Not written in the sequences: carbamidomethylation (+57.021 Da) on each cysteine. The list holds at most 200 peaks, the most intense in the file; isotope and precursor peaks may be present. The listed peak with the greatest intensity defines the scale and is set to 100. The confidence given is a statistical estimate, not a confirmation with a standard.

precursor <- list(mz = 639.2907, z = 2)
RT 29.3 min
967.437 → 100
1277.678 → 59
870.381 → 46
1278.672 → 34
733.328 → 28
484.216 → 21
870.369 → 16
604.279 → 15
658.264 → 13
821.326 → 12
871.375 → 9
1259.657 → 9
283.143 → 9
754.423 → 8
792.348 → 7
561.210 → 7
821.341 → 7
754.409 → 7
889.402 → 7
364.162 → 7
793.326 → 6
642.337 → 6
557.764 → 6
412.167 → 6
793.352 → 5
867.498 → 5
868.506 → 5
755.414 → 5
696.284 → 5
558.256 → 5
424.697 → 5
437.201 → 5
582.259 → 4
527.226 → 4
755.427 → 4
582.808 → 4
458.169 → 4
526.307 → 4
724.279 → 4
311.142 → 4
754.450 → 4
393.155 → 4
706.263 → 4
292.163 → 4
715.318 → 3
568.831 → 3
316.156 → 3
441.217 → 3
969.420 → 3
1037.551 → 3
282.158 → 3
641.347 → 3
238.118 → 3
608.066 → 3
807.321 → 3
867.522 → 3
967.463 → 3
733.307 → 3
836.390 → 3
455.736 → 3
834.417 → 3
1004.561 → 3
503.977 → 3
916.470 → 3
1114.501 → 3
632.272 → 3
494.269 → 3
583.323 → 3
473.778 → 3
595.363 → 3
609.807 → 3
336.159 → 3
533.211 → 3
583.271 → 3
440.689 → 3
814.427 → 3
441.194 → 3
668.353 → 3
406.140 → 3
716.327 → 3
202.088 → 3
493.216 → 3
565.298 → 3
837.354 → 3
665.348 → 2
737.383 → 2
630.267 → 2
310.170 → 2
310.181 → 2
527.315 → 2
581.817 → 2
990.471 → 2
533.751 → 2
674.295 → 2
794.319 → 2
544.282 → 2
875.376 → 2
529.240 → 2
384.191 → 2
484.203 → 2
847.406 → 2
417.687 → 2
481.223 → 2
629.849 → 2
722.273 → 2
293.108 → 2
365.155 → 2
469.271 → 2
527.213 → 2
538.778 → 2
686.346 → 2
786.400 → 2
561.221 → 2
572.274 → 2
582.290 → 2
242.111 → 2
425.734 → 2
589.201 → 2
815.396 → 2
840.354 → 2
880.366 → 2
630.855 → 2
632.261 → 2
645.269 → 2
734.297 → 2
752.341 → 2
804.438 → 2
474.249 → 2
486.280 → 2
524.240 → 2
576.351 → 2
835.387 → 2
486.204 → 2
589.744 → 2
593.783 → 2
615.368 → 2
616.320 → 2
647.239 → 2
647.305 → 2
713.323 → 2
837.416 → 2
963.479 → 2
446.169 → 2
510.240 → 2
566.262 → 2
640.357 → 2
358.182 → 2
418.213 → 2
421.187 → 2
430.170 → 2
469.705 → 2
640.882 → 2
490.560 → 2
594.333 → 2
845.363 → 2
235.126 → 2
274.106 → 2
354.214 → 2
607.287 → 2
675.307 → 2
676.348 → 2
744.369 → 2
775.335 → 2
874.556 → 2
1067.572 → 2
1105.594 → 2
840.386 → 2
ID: YFPHEYMYK 99%
Elemental formula: C63H80N12O15S; Theoretical neutral mass: 1276.5587 Da; Precursor mass error: +6.4 ppm; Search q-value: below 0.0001; Neutral mass: 1276.567 Da
What each peak is: y7 967.437; y6 870.381; y5 733.328; y7++ 484.216; y4 604.279; internal PHEYM 658.264; internal PHEYMY 821.326; a2 283.143; internal HEYM 561.210; internal PHE 364.162; y8++ 557.764; internal PHEY 527.226; b2 311.142; y5-H2O 715.318; y3 441.217; y8 1114.501; y5-H2O iso1 716.327; b6 837.354; y2 310.181; b5 674.295; internal HEY 430.170

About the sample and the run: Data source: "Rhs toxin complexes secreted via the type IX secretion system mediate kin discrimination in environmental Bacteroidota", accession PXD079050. The sample analysed here came from Chryseobacterium nematophagum. The sample: material: culture supernatant (secreted proteins); genotype: wild type; time: overnight culture; extract: TCA precipitation. The peptides come from proteins digested with trypsin. The peptides were measured on timsTOF HT.